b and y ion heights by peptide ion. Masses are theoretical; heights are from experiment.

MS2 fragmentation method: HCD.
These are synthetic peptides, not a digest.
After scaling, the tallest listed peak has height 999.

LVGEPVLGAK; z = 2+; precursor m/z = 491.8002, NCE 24
213.160	310	b2
270.181	30	b3
275.171	20	y3
388.255	20	y4
399.224	50	b4
435.258	30	y9^2
584.377	240	y6
713.419	20	y7
770.441	999	y8
869.509	80	y9

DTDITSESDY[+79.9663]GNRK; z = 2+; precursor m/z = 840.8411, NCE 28
217.082	60	b2
332.109	779	b3
445.193	220	b4
474.278	90	y4
546.241	250	b5
568.224	100	y9^2
618.748	410	y10^2
633.273	30	b6
675.290	310	y11^2
717.308	260	y5
732.804	290	y12^2
767.788	20	b13^2
783.328	290	y13^2
832.335	470	y6
919.367	490	y7
1048.410	170	y8
1135.442	699	y9
1236.489	999	y10
1349.573	60	y11

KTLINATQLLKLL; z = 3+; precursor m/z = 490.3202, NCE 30
132.102	404	y1
245.186	276	y2
285.684	149	b5^2
300.228	149	y5^2
321.203	191	b6^2
343.234	149	b3
371.727	128	b7^2
373.281	723	y3
456.318	489	b4
486.365	723	y4
570.361	553	b5
599.449	617	y5
641.398	999	b6
727.508	404	y6
742.446	298	b7
870.504	404	b8
983.588	170	b9
1096.672	149	b10

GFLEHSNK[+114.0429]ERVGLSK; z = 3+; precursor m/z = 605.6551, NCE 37
147.113	929	y1
205.097	989	b2
234.145	749	y2
318.181	310	b3
404.250	230	y4
503.319	120	y5
572.825	130	y9^2
584.283	150	b5
616.341	699	y10^2
659.420	160	y6
684.871	919	y11^2
734.868	290	b12^2
749.392	260	y12^2
788.462	280	y7
791.410	120	b13^2
805.934	160	y13^2
1030.600	200	y8
1144.643	460	y9
1231.675	999	y10

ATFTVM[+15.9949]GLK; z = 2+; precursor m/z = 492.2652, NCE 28
147.113	90	y1
173.092	380	b2
260.197	20	y2
317.218	80	y3
332.689	10	y6^2
406.223	280	y7^2
421.208	30	b4
456.747	40	y8^2
464.254	150	y4
563.322	370	y5
664.370	849	y6
811.438	999	y7
912.486	60	y8

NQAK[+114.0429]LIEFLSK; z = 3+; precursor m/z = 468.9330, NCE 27
147.113	70	y1
234.145	260	y2
243.109	280	b2
247.652	40	y4^2
278.646	50	b4^2
314.146	100	b3
335.188	70	b5^2
347.229	160	y3
368.716	70	y6^2
391.730	20	b6^2
494.297	410	y4
546.327	100	y8^2
556.284	80	b4
581.845	190	y9^2
623.340	999	y5
645.874	60	y10^2
669.368	200	b5
736.424	440	y6
782.452	20	b6
849.508	220	y7

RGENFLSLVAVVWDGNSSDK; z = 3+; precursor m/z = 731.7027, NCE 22
147.113	20	y1
262.140	20	y2
349.172	40	y3
402.704	20	b7^2
436.204	40	y4
454.691	60	y8^2
459.246	80	b8^2
504.225	130	y9^2
508.780	529	b9^2
544.298	999	b10^2
550.247	40	y5
553.759	60	y10^2
589.278	40	y11^2
593.833	859	b11^2
604.284	10	b5
607.268	180	y6
638.812	20	y12^2
643.367	400	b12^2
695.354	20	y13^2
717.368	70	b6
722.295	330	y7
736.406	50	b13^2
804.400	50	b7
822.431	10	b15^2
908.374	859	y8
917.484	180	b8
922.968	40	b17^2
966.484	10	b18^2
1007.443	410	y9
1016.552	110	b9
1087.589	230	b10
1106.511	170	y10
1177.548	150	y11
1186.658	140	b11
1276.617	20	y12
1285.726	50	b12

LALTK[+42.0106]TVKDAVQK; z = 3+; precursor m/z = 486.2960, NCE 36
147.113	500	y1
185.128	999	b2
275.171	370	y2
374.240	130	y3
385.245	70	b7^2
444.761	70	y8^2
445.277	340	y4
529.814	360	y9^2
560.304	300	y5
580.338	829	y10^2
636.880	430	y11^2
672.398	320	y12^2
688.399	440	y6
787.467	400	y7
888.515	909	y8
1058.620	260	y9
1159.668	200	y10

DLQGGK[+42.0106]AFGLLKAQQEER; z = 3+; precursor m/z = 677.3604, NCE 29
175.119	50	y1
229.118	250	b2
304.162	80	y2
357.177	90	b3
414.198	40	b4
433.204	20	y3
444.730	60	y7^2
501.272	50	y8^2
557.814	20	y9^2
561.263	50	y4
586.325	170	y10^2
659.859	240	y11^2
689.321	70	y5
695.378	310	y12^2
760.358	210	y6
780.431	70	y13^2
808.941	170	y14^2
837.452	999	y15^2
888.453	130	y7
901.481	230	y16^2
1001.537	80	y8
1114.621	30	y9
1171.643	70	y10
1318.711	40	y11
1389.749	20	y12

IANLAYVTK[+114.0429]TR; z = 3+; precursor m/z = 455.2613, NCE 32
175.119	90	y1
185.128	120	b2
276.167	140	y2
299.171	430	b3
310.180	80	y4^2
412.255	70	b4
483.293	80	b5
518.305	260	y3
619.352	999	y4
646.356	60	b6
718.421	460	y5
881.484	450	y6
952.521	300	y7
1065.605	40	y8

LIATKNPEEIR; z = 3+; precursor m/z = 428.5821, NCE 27
175.119	60	y1
227.175	240	b2
288.203	90	y2
298.213	10	b3
322.174	60	y5^2
417.246	70	y3
443.243	310	y7^2
493.767	170	y8^2
498.772	20	b9^2
529.285	999	y9^2
546.288	40	y4
585.828	230	y10^2
643.341	859	y5
757.384	539	y6
885.479	90	y7
986.527	20	y8